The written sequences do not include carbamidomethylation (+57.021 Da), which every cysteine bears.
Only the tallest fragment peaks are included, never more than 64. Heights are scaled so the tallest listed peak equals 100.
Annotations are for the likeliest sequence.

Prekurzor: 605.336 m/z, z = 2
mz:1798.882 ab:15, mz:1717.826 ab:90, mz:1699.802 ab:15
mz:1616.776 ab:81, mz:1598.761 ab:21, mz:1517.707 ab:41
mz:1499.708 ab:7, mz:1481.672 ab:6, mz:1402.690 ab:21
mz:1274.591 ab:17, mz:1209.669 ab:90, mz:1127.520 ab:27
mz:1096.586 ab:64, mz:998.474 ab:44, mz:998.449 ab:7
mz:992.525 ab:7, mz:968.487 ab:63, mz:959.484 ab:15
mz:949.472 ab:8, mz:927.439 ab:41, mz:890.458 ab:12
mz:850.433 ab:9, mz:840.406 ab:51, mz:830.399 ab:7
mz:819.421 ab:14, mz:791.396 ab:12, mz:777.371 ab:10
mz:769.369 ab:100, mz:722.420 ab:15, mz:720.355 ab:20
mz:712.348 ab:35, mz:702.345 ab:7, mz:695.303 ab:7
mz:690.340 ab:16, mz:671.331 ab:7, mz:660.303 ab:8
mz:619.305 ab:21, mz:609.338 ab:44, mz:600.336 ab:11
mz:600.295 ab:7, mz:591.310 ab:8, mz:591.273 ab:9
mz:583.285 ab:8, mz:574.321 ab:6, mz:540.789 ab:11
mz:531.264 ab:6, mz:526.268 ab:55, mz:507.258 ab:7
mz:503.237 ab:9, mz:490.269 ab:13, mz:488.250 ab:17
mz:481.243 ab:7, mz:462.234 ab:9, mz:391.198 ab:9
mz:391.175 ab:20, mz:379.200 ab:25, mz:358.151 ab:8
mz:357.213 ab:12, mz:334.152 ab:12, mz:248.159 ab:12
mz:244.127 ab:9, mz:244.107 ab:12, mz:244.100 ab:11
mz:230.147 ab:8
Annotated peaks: y5+ 609.34; y6+ +L 722.42; y8+ +DM 968.49; y9+ +K 1096.59; b3+ +LKD 357.21; b4+ +M 488.25; b8+ 992.53; parent+ 1209.67
Matches: {"LKDMLPFFAK": "99%"}
Modified residues: none
Chemical formula: C59H92N12O13S
Calculated monoisotopic mass: 1208.6628 Da
Matched intensity: 22%
Backbone bonds with an ion: 6 of 9
Protein match: beta-N-acetylhexosaminidase (SAMN05444388_102381, A0A1M5J4G6)
Taxon: Flavobacterium johnsoniae
Residues the ladder does not order: P6-F8, A9-K10
Further peaks fit a co-eluting peptide: VTVDKFEASAGWFMTK [z=3] - y2+ 248.16; y3+ 379.20; y4+ 526.27; y5+ 712.35; y6+ 769.37; b7+ 819.42; y7+ 840.41; b8+ 890.46; y8+ 927.44; y9+ 998.47; y10+ 1127.52; y11+ 1274.59; y13+ 1517.71; y14+ 1616.78; y15+ 1717.83

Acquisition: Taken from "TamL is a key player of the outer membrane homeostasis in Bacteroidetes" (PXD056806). Species: Flavobacterium johnsoniae. Sample details: medium: CYE medium. Digestion of the proteins employed trypsin. MS used: timsTOF Pro.